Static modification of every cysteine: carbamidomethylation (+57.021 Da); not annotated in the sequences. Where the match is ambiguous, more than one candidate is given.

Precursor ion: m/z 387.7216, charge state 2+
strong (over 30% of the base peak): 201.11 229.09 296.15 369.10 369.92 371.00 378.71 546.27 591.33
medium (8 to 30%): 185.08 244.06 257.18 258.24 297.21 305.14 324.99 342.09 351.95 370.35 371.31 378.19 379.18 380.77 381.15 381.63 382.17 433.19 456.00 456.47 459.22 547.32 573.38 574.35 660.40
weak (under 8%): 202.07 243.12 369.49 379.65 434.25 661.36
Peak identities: y5 (574.35); b2 +LS (201.11); b3 +G (258.24); y2-H2O (257.18); precursor-H2O++ (378.71)
Match: LSGLEQK [moderate, 75%]; alternatively another sequence or form [very weak, 25%]

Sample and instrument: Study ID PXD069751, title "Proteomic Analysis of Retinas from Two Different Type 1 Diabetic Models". Sample species: Mus musculus. Recorded for this sample: material: retina. The digesting enzyme was trypsin. Instrument: Orbitrap Eclipse (fragmentation by CID). Fragment tolerance: 0.5 m/z.